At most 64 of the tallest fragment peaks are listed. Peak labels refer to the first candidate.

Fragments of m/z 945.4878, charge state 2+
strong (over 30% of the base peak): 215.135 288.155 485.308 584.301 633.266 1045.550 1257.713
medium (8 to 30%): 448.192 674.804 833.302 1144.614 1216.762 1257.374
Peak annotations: b2 (288.155); y5 (485.308); b5 (633.266); y11 (1045.550); y12 (1144.614); y13 (1257.713)
Likeliest peptide: SK[Lactyl]C[Carbamidomethyl]NALVTSVDSAPAAVK (prob. 0.40)
Observed mass: 1888.961 Da

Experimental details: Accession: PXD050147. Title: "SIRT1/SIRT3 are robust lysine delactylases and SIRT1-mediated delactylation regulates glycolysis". The analysed material came from Homo sapiens. Sample conditions: strain: HepG2; material: cells; health: hepatoblastoma; genotype: SIRT1 knockout; extract: lysine lactylation peptide enrichment (pan anti-Kla). Protease: trypsin. Run on Q Exactive HF, fragmented with HCD.